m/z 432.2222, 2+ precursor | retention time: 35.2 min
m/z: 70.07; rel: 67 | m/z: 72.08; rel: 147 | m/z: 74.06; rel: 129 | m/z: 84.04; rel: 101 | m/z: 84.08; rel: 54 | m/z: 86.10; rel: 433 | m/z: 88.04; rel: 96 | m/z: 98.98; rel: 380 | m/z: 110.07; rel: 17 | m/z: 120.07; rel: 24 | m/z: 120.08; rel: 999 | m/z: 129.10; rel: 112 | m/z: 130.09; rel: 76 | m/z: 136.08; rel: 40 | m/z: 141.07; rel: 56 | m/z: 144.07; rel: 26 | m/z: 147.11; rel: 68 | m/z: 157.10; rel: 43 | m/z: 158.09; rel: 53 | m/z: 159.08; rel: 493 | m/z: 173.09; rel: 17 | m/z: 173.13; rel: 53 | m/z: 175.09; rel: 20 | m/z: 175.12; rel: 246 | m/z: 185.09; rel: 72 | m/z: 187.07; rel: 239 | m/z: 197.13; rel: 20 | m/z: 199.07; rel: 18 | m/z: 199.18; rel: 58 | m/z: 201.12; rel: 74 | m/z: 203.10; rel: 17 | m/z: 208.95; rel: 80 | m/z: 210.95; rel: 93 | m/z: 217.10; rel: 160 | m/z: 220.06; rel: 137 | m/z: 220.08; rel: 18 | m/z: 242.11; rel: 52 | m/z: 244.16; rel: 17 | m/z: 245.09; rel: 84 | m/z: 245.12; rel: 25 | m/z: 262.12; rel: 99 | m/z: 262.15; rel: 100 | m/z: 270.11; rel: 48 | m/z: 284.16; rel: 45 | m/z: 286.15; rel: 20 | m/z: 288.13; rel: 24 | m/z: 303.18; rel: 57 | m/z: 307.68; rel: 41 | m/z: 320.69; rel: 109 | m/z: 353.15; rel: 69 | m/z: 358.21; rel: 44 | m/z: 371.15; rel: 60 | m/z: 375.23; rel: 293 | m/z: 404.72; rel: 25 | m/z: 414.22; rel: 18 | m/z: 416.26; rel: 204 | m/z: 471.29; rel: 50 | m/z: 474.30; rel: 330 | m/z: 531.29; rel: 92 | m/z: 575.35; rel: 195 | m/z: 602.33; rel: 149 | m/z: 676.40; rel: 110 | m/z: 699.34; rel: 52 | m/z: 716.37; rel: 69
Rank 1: FNADLQR 0.99
Formula: C37H58N12O12 | Calculated monoisotopic mass: 862.4297 Da | Explained intensity: 38% | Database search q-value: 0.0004 | Protein: Dystroglycan 1 (Dg, A0A0C4DHF6) | Taxon: Drosophila melanogaster | Neutral mass: 862.430 Da | Stretches of unproven order: none
Labelled peaks: 84.04 is immonium Q-NH3; 86.10 is immonium L/I; 88.04 is immonium D; 120.08 is immonium F; 158.09 is y1-NH3; 175.12 is y1; 245.09 is b2-NH3; 262.12 is b2; 286.15 is y2-NH3; 303.18 is y2; 416.26 is y3; 531.29 is y4; 602.33 is y5; 699.34 is y6-NH3; 716.37 is y6

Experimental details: organism=Drosophila melanogaster. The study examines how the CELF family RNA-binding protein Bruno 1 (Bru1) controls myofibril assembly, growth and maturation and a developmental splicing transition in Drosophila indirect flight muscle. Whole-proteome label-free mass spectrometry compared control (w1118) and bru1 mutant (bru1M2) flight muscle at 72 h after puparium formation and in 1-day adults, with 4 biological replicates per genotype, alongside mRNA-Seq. Sample conditions: material: flight muscle. Proteolytic enzyme: trypsin. Acquired on Q Exactive HF with HCD.